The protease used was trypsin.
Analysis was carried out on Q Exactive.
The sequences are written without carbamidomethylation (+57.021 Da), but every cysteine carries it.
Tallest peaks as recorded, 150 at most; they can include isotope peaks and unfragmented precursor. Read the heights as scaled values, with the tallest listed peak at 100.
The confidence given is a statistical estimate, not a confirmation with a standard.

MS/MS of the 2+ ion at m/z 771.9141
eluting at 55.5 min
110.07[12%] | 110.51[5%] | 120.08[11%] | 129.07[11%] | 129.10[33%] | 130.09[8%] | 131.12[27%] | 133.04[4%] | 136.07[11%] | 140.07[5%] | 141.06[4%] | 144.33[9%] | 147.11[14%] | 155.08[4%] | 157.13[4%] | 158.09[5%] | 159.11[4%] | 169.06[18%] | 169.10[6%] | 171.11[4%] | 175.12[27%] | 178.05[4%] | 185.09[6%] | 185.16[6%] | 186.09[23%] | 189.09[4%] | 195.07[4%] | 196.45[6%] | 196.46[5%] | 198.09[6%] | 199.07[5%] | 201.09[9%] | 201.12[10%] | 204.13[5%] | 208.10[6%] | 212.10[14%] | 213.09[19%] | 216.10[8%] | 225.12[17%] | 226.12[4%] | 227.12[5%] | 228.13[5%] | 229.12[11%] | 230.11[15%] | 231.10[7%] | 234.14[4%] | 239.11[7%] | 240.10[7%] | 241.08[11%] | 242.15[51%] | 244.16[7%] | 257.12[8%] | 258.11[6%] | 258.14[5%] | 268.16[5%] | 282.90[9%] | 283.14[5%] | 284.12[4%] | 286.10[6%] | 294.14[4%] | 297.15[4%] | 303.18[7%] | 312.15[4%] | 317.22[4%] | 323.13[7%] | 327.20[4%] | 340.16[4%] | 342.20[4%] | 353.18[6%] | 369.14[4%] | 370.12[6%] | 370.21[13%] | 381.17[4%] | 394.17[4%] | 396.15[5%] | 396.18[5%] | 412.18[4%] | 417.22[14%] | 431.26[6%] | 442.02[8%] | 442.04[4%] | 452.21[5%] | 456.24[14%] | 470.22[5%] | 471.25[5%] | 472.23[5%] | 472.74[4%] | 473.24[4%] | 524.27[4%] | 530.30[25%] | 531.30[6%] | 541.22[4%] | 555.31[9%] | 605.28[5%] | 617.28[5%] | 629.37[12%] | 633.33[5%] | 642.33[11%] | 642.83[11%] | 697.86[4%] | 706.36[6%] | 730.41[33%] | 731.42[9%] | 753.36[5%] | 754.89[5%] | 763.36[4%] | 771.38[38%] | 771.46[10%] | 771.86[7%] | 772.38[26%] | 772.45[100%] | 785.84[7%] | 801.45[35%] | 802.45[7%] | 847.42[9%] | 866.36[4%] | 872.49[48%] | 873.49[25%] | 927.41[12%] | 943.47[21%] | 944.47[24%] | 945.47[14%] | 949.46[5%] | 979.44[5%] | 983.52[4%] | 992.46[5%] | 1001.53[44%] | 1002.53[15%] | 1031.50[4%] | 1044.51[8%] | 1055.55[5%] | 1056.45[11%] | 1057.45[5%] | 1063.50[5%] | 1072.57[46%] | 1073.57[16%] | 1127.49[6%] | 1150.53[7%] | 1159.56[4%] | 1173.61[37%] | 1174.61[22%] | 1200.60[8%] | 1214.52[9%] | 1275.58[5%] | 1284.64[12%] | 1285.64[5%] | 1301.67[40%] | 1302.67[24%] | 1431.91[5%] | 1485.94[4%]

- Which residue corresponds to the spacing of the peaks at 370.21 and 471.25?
  The gap comes to 101.04. The residue that fits is threonine (T), residue mass 101.05.

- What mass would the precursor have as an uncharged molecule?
  1541.814 Da. Working: subtract the proton mass 1.00728 from the m/z, then multiply by 2.

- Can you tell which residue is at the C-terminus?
  That is arginine (R).

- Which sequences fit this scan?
  LQQTAEAATVLNQR (99%)

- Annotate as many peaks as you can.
  y1 175.12 | y2 303.18 | y3 417.22 | y4 530.30 | y5 629.37 | y6 730.41 | y7 801.45 | y8 872.49 | y9 1001.53 | y10 1072.57 | y11 1173.61 | y12 1301.67 | b2 242.15 | b3 370.21 | b4 471.25 | y1-NH3 158.09 | y9-H2O 983.52 | y10-NH3 1055.55 | y12-NH3 1284.64 | y12-H2O++ 642.33 | y13-H2O++ 706.36 | b2-NH3 225.12 | b3-NH3 353.18 | b5-H2O 524.27 | int AE 201.09 | int TV 201.12 | int QT-H2O 212.10 | int LN 228.13 | int QT 230.11 | int QQ 257.12 | int VLN 327.20 | y4 iso1 531.30 | y12-H2O++ iso1 642.83 | y6 iso1 731.42 | y7 iso1 802.45 | y8 iso1 873.49 | y9 iso1 1002.53 | y10 iso1 1073.57 | y11 iso1 1174.61 | y12-NH3 iso1 1285.64 | y12 iso1 1302.67

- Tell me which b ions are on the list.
  b2, b3 and b4.